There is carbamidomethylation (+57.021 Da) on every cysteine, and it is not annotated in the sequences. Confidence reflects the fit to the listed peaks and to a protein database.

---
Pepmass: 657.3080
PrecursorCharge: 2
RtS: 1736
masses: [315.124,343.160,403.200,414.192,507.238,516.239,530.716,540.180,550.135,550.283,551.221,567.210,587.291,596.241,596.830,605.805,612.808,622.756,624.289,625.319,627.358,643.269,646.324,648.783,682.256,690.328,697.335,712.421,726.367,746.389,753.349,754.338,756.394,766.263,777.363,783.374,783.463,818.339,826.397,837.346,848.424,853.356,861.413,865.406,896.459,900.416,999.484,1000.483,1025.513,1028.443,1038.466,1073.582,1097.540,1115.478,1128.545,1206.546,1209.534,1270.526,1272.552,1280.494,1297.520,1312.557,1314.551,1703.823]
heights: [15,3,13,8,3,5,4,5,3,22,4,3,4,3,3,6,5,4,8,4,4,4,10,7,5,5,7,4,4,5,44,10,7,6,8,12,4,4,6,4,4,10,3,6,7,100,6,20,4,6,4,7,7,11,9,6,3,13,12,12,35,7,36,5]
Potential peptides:
- ANEVFEYWQK (very strong)
Molecular formula: C62H84N14O18 | Monoisotopic mass: 1312.6088 Da | Bonds covered: 5 of 9 | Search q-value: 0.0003 | Organism: Periconia digitata
Fragment assignments: y5 = 753.349, y6 = 900.416, y7 = 999.484, y8 = 1128.545, b3 = 315.124, b4 = 414.192, b7 = 853.356, precursor-NH3^2+ = 648.783, internal NEV = 343.160

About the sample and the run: The material is from Periconia digitata. Experimental condition: strain: Y3 (CNCM I-4278); material: mycelium. The proteins were cleaved with trypsin. Spectrometer: timsTOF Pro.